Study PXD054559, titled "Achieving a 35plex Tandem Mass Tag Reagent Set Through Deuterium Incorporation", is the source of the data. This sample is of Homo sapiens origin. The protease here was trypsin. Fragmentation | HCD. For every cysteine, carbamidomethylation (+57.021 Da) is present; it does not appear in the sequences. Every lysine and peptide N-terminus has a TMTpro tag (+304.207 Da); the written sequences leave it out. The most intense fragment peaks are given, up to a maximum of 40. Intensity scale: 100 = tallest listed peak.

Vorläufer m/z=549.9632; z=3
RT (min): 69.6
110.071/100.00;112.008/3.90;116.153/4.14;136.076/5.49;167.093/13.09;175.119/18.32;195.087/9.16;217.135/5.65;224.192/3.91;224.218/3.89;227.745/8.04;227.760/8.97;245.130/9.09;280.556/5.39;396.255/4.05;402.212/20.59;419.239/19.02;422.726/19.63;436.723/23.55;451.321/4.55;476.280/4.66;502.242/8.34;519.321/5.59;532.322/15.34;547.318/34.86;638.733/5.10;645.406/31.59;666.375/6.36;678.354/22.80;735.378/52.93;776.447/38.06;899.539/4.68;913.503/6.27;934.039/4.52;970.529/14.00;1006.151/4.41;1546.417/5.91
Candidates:
- GGGAMGHMLLPFR, confident
Chemical formula: C67[13C]7H119N19[15N]2O17S2 | Theoretical neutral mass: 1646.8710 Da | Taxon: Homo sapiens | Measured neutral mass: 1646.868 Da
Identified fragments: 110.071 (H immonium), 167.093 (GH-CO internal), 175.119 (y1), 195.087 (GH internal), 217.135 (ML-CO internal), 245.130 (ML internal), 402.212 (y3-NH3), 419.239 (y3), 436.723 (b7++), 476.280 (b3), 502.242 (b8++), 519.321 (a4), 532.322 (y4), 547.318 (b4), 645.406 (y5), 678.354 (b5), 735.378 (b6), 776.447 (y6), 913.503 (y7), 970.529 (y8)